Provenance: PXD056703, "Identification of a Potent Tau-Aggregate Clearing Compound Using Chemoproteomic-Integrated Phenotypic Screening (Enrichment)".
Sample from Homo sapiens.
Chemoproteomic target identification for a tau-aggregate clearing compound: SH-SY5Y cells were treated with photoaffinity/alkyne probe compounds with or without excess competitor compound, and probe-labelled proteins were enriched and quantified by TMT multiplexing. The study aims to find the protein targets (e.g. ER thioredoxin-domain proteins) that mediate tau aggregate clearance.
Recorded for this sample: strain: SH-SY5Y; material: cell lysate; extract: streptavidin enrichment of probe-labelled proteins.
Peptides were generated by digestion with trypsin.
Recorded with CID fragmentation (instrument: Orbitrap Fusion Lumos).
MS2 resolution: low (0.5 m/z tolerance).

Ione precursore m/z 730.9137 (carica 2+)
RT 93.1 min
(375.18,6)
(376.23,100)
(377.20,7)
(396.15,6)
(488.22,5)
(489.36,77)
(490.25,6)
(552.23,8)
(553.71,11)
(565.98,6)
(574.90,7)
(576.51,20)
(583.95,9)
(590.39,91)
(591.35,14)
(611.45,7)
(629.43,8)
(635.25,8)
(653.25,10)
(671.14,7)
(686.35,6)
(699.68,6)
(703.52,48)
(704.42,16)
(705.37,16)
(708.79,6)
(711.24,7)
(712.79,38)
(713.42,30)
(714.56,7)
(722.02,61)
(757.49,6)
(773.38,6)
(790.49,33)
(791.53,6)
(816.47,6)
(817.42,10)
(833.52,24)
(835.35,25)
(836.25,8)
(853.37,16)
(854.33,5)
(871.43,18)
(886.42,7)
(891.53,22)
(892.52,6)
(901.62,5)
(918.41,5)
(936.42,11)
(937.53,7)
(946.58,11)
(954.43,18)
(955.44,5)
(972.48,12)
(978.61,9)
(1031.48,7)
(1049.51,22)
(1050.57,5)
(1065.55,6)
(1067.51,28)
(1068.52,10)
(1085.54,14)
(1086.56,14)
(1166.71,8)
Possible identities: {"FFTSSTSLTLK[TMT6plex]": "very strong, 99%"}
Intensity explained: 64%
Backbone bonds with an ion: 9 of 10
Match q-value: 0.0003
From protein: Nuclear pore complex protein Nup88 (NUP88, Q99567)
Location: 164-174
Neutral mass: 1459.813 Da
Matched peaks:
376.23: y1
377.20: y1 13C
396.15: b3
489.36: y2
490.25: y2 13C
552.23: b5-H2O
583.95: y9²⁺
590.39: y3
591.35: y3 13C
653.25: b6-H2O
703.52: y4
704.42: y4 13C
722.02: precursor-H2O²⁺
790.49: y5
791.53: y5 13C
853.37: b8-H2O
854.33: b8-H2O 13C
871.43: b8
891.53: y6
892.52: y6 13C
954.43: b9-H2O
955.44: b9-H2O 13C
972.48: b9
978.61: y7
1065.55: y8
1067.51: b10-H2O
1068.52: b10-H2O 13C
1085.54: b10
1166.71: y9